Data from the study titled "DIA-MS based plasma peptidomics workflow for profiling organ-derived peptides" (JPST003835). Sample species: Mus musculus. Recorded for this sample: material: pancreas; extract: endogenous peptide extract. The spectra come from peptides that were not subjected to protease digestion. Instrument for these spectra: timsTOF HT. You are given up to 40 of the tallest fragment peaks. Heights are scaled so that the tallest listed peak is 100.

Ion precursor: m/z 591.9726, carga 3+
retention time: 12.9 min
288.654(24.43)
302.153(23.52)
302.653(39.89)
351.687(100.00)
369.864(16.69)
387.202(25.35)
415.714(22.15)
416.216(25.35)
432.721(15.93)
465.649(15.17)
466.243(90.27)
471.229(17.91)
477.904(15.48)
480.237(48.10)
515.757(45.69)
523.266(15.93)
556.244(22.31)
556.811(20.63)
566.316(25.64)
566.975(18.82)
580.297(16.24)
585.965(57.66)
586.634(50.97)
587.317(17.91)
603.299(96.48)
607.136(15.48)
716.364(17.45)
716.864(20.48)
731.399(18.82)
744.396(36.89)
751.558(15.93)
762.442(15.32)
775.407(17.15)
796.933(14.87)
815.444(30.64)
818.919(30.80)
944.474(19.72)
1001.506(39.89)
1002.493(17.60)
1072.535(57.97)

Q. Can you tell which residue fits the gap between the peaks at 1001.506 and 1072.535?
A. The gap comes to 71.029. The residue that fits is alanine (A), residue mass 71.037.

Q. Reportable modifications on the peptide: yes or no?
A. None to report.

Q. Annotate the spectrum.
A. 351.687 b7^2+, 603.299 b6, 466.243 b5, 1072.535 y12, 585.965 precursor-18^3+, 480.237 b10^2+, 515.757 b11^2+, 1001.506 y11, 744.396 y8, 818.919 y18^2+, 815.444 y9, 387.202 b8^2+, 302.153 b6^2+, 415.714 b9^2+, 716.864 b15^2+ 13C, 944.474 y10, 471.229 b10-18^2+, 716.364 b15^2+, 775.407 y17^2+

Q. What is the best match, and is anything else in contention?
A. HSLGAHVAGEAGSRTPGLG (prob. 0.99)